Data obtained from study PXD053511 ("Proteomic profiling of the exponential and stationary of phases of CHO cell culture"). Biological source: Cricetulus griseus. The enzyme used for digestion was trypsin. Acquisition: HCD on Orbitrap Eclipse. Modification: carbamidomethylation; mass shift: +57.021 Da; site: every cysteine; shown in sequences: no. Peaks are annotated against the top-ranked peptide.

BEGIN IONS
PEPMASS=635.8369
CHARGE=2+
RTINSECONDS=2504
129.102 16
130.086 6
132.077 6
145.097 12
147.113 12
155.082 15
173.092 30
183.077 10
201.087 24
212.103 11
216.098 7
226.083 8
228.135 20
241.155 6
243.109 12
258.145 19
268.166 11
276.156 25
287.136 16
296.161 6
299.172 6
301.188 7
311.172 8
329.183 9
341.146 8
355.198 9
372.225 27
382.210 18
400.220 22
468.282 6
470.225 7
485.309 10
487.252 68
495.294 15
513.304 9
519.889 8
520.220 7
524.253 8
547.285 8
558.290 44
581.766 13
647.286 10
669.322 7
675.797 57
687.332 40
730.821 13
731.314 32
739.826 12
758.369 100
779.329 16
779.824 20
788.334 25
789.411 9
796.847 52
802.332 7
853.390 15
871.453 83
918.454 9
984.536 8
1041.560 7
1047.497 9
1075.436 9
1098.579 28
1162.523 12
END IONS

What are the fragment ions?
147.113: y1 +K
276.156: y2 +E
487.252: y4 +PN
558.290: y5 +A
687.332: y6 +E
758.369: y7 +A
871.453: y8 +L
984.536: y9 +L
1041.560: y10 +G
1098.579: y11 +G
173.092: b2 +AT
287.136: b4 +GG
400.220: b5 +L
513.304: b6 +L
129.102: y1-18
130.086: y1-17
258.145: y2-18
470.225: y4-17
669.322: y6-18
155.082: b2-18
212.103: b3-18
382.210: b5-18
495.294: b6-18
145.097: a2
372.225: a5
485.309: a6
216.098: internal TGG
228.135: internal GGL
329.183: internal TGGL
341.146: internal PNE

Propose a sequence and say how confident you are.
ATGGLLAEAPNEK
Probability correct: 99%
Probable second peptide in the scan: EAINQGMDEELERDEK, charge 3, m/z 635.96; its peaks: b2 201.087, y4 547.285, y6 789.411, y7 918.454, y8 1047.497, y9 1162.523